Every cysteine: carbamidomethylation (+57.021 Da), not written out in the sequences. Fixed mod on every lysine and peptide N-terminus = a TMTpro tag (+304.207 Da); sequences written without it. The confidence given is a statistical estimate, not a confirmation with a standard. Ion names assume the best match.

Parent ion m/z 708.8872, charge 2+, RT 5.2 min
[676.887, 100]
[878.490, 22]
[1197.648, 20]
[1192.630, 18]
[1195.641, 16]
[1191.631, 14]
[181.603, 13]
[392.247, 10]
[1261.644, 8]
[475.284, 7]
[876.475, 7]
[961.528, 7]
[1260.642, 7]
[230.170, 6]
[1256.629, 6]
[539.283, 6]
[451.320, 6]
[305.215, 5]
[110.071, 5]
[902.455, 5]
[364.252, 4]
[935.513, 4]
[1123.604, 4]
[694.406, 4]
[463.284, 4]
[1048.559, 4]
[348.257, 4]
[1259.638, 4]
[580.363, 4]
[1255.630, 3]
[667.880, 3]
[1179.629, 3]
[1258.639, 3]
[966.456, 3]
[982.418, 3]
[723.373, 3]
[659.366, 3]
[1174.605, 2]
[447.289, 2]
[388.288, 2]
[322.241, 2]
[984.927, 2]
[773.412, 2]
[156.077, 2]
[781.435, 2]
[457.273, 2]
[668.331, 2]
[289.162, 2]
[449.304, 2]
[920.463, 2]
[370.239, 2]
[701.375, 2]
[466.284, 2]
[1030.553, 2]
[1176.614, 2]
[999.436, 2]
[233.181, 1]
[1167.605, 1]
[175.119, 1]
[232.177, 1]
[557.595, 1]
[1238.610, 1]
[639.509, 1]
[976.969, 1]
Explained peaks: 451.320 is y1 +K, 580.363 is y2 +E, 694.406 is y3 +N, 781.435 is y4 +S, 878.490 is y5 +P, 392.247 is b1 +S, 539.283 is b2 +M[Oxidation], 723.373 is b4 +PS, 966.456 is b6 +NE, 961.528 is y6-CH4SO, 475.284 is b2-CH4SO, 659.366 is b4-CH4SO, 773.412 is b5-CH4SO, 902.455 is b6-CH4SO, 364.252 is a1, 676.887 is prec-CH4SO++, 305.215 is intact tag
Candidate sequences:
1) SM[Oxidation]PSNEK, secure
Monoisotopic mass: 1415.7576 Da
Mass error: +1.6 ppm
Explained intensity: 49%
Backbone bonds with an ion: 6 of 6
Protein: Protein ERGIC-53 (Lman1, Q9D0F3)
Organism: Mus musculus

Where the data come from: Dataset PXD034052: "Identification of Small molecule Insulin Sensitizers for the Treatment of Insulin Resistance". The sample was obtained from Mus musculus. Conditions of this sample: multiplex: pooled TMTpro-16plex channels of mixed experimental conditions. Protease used: trypsin. Fragmentation was carried out by HCD, with Orbitrap Eclipse as the instrument.